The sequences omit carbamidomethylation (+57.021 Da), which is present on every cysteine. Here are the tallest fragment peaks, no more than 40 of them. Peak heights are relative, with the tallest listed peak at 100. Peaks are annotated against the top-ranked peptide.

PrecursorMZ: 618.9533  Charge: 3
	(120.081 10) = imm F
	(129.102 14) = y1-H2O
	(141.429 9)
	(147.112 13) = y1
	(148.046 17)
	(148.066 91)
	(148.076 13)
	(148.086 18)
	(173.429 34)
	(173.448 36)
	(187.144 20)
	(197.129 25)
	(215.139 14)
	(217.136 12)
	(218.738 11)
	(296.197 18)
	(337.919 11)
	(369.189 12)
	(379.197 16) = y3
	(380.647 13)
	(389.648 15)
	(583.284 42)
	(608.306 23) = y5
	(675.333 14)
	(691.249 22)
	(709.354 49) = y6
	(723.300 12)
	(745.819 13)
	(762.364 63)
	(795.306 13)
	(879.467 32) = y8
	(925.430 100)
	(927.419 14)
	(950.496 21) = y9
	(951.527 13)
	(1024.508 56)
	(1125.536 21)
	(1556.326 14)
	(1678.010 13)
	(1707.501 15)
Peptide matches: {"FPCNGNSQAGLTTQTMK": "good, 90%"}
PTMs: only the fixed ones; Formula: C76H123N23O27S2; Calculated monoisotopic mass: 1853.8400 Da; Error: -1.0 ppm; Intensity explained: 18%; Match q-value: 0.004; Order taken from the database: F1-Q8, G10-L11, T13-Q14, T15-M16

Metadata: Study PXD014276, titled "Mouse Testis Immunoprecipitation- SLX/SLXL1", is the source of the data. The biological source of the sample is Mus musculus. Immunoprecipitation of SLX/SLXL1 from mouse testis lysate followed by mass spectrometry. Testes from wild type, Slx knockout, Slxl1 knockout and double knockout males were compared to identify interacting proteins. Sample conditions: material: testis lysate; treatment: SLX/SLXL1 antibody immunoprecipitation. The digestion used trypsin. Fragmentation used: HCD.